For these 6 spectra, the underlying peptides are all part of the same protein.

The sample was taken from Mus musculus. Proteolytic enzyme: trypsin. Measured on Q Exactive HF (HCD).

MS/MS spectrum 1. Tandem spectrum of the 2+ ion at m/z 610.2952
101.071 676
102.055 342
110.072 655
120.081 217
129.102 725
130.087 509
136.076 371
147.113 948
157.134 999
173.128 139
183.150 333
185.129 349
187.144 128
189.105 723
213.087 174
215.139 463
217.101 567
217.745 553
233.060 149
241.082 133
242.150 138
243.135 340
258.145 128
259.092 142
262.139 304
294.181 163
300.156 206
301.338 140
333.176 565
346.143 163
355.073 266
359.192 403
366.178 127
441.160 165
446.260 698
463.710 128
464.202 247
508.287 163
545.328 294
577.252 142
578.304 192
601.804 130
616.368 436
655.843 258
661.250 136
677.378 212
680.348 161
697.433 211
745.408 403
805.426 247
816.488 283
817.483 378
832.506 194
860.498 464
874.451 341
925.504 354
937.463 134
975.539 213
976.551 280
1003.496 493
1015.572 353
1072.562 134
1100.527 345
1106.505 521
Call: LCEEEAVIADK [confident, 99%]
Annotated peaks: 147.11 (y1 +K) | 262.14 (y2 +D) | 333.18 (y3 +A) | 446.26 (y4 +I) | 545.33 (y5 +V) | 616.37 (y6 +A) | 745.41 (y7 +E) | 874.45 (y8 +E) | 1003.50 (y9 +E) | 1106.51 (y10 +C) | 217.10 (b2 +LC) | 346.14 (b3 +E) | 129.10 (y1-H2O) | 130.09 (y1-NH3) | 189.11 (a2) | 300.16 (internal EAV) | 102.06 (imm(E))

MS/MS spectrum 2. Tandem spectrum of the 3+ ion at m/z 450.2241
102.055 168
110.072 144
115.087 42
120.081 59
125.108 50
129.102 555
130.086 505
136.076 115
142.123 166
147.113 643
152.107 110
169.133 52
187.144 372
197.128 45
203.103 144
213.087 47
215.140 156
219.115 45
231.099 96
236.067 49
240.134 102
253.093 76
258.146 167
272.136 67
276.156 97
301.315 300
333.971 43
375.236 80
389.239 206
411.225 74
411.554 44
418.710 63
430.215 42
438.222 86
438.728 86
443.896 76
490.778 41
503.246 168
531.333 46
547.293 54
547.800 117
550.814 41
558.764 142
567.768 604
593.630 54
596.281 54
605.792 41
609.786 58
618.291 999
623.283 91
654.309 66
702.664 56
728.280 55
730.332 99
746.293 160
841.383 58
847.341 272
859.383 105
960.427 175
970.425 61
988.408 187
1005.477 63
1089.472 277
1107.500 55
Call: LTEEERSDLEK [confident, 99%]
Annotated peaks: 147.11 (y1 +K) | 276.16 (y2 +E) | 389.24 (y3 +L) | 438.73 (y7(2+)) | 1005.48 (y8 +E) | 503.25 (y8(2+)) | 567.77 (y9(2+) +E) | 618.29 (y10(2+) +T) | 215.14 (b2 +LT) | 960.43 (b8) | 129.10 (y1-H2O) | 130.09 (y1-NH3) | 258.15 (y2-H2O) | 430.22 (y7-NH3(2+)) | 558.76 (y9-H2O(2+)) | 197.13 (b2-H2O) | 187.14 (a2) | 203.10 (internal TE-CO) | 213.09 (internal TE-H2O) | 231.10 (internal TE) | 102.06 (imm(E))

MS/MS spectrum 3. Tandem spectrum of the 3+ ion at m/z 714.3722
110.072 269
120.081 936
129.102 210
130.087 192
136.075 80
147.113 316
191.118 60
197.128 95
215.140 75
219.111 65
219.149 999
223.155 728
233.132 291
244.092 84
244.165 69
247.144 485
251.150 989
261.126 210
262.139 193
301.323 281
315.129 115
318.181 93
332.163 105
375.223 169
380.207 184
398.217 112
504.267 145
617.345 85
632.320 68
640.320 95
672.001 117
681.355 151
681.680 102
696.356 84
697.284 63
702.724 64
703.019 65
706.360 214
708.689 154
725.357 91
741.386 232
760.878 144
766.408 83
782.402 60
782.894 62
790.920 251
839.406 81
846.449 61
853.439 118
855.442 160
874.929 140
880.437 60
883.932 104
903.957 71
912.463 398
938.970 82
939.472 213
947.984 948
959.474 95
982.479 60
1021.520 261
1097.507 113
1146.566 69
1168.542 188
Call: VFANEVNSHREQIIELDK [confident, 99%]
Annotated peaks: 147.11 (y1 +K) | 262.14 (y2 +D) | 375.22 (y3 +L) | 504.27 (y4 +E) | 617.35 (y5 +I) | 741.39 (y12(2+)) | 790.92 (y13(2+) +V) | 855.44 (y14(2+) +E) | 912.46 (y15(2+) +N) | 947.98 (y16(2+) +A) | 632.32 (y16(3+)) | 1021.52 (y17(2+) +F) | 247.14 (b2 +VF) | 318.18 (b3 +A) | 883.93 (b15(2+)) | 129.10 (y1-H2O) | 130.09 (y1-NH3) | 782.40 (y13-NH3(2+)) | 903.96 (y15-NH3(2+)) | 938.97 (y16-H2O(2+)) | 939.47 (y16-NH3(2+)) | 874.93 (b15-H2O(2+)) | 219.15 (a2) | 708.69 (prec-NH3(3+)) | 191.12 (internal FA-CO) | 219.11 (internal FA) | 244.09 (internal NE) | 315.13 (internal ANE) | 110.07 (imm(H)) | 120.08 (imm(F))

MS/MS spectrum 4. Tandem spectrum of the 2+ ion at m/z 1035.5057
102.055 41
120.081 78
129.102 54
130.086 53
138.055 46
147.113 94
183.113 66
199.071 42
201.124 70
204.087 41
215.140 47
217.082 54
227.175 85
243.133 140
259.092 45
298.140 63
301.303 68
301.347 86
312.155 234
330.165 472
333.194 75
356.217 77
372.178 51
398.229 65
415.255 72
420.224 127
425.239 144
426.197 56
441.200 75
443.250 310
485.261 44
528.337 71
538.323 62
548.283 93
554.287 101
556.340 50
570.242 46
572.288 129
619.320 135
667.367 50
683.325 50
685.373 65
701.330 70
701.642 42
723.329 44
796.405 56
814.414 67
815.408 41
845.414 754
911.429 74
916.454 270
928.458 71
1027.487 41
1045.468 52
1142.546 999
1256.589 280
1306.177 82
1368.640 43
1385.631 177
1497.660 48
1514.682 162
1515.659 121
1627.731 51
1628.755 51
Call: LSELLEENPEAPEAQSWK [confident, 99%]
Annotated peaks: 147.11 (y1 +K) | 333.19 (y2 +W) | 420.22 (y3 +S) | 548.28 (y4 +Q) | 619.32 (y5 +A) | 845.41 (y7 +PE) | 916.45 (y8 +A) | 1142.55 (y10 +PE) | 1256.59 (y11 +N) | 1385.63 (y12 +E) | 1514.68 (y13 +E) | 201.12 (b2 +LS) | 330.17 (b3 +E) | 443.25 (b4 +L) | 556.34 (b5 +L) | 685.37 (b6 +E) | 814.41 (b7 +E) | 928.46 (b8 +N) | 129.10 (y1-H2O) | 130.09 (y1-NH3) | 1027.49 (y9-H2O) | 1497.66 (y13-NH3) | 183.11 (b2-H2O) | 312.16 (b3-H2O) | 425.24 (b4-H2O) | 538.32 (b5-H2O) | 667.37 (b6-H2O) | 796.41 (b7-H2O) | 911.43 (b8-NH3) | 415.26 (a4) | 528.34 (a5) | 199.07 (internal SE-H2O) | 215.14 (internal EL-CO) | 217.08 (internal SE) | 227.18 (internal LL) | 243.13 (internal EL) | 259.09 (internal EE) | 298.14 (internal PEA) | 356.22 (internal ELL) | 372.18 (internal LEE) | 426.20 (internal PEAQ) | 485.26 (internal ELLE) | 102.06 (imm(E))

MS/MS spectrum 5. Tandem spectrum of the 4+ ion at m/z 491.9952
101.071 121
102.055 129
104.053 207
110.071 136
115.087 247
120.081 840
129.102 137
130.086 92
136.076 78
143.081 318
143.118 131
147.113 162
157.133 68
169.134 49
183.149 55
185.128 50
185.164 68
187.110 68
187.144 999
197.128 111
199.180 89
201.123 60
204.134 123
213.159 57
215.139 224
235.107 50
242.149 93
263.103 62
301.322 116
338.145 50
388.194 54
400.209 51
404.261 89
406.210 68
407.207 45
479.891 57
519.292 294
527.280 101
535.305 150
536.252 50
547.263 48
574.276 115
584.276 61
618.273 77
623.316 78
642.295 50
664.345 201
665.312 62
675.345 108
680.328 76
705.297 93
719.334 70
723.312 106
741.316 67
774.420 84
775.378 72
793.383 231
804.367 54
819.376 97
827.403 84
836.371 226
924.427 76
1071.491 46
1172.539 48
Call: TLIAEHQTFMEEMTRK [confident, 99%]
Annotated peaks: 147.11 (y1 +K) | 404.26 (y3 +TR) | 535.31 (y4 +M) | 664.35 (y5 +E) | 793.38 (y6 +E) | 924.43 (y7 +M) | 1071.49 (y8 +F) | 536.25 (y8(2+)) | 1172.54 (y9 +T) | 719.33 (y11(2+) +HQ) | 479.89 (y11(3+)) | 819.38 (y13(2+) +AE) | 584.28 (y14(3+) +I) | 215.14 (b2 +TL) | 129.10 (y1-H2O) | 130.09 (y1-NH3) | 775.38 (y6-H2O) | 388.19 (y6-H2O(2+)) | 642.30 (y10-NH3(2+)) | 197.13 (b2-H2O) | 187.14 (a2) | 157.13 (internal IA-CO) | 185.13 (internal IA) | 338.15 (internal AEH) | 101.07 (imm(Q)) | 102.06 (imm(E)) | 104.05 (imm(M)) | 110.07 (imm(H)) | 120.08 (imm(F))

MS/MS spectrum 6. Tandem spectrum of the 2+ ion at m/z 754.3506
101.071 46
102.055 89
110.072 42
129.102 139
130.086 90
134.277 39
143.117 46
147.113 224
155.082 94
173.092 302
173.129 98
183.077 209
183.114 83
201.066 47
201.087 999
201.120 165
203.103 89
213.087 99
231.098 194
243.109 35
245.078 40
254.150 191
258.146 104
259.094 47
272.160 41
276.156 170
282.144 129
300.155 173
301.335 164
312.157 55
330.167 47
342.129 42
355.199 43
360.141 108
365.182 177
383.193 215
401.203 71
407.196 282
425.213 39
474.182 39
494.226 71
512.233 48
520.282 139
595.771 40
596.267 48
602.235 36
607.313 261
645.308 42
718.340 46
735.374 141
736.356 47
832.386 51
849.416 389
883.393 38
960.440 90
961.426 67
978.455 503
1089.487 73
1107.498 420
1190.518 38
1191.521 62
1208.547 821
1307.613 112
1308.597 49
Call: EAVTEENQSLMEK [confident, 99%]
Annotated peaks: 147.11 (y1 +K) | 276.16 (y2 +E) | 407.20 (y3 +M) | 520.28 (y4 +L) | 607.31 (y5 +S) | 735.37 (y6 +Q) | 849.42 (y7 +N) | 425.21 (y7(2+)) | 978.46 (y8 +E) | 1107.50 (y9 +E) | 1208.55 (y10 +T) | 1307.61 (y11 +V) | 201.09 (b2 +EA) | 300.16 (b3 +V) | 401.20 (b4 +T) | 129.10 (y1-H2O) | 130.09 (y1-NH3) | 258.15 (y2-H2O) | 718.34 (y6-NH3) | 832.39 (y7-NH3) | 960.44 (y8-H2O) | 961.43 (y8-NH3) | 1089.49 (y9-H2O) | 1191.52 (y10-NH3) | 595.77 (y10-H2O(2+)) | 596.27 (y10-NH3(2+)) | 645.31 (y11-H2O(2+)) | 183.08 (b2-H2O) | 282.14 (b3-H2O) | 383.19 (b4-H2O) | 512.23 (b5-H2O) | 102.06 (a1) | 173.09 (a2) | 272.16 (a3) | 203.10 (internal TE-CO) | 213.09 (internal TE-H2O) | 231.10 (internal TE) | 243.11 (internal NQ) | 259.09 (internal EE) | 312.16 (internal VTE-H2O) | 330.17 (internal VTE) | 342.13 (internal TEE-H2O) | 360.14 (internal TEE) | 474.18 (internal TEEN) | 101.07 (imm(Q))

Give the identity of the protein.
Dystonin (Dst, Q91ZU6).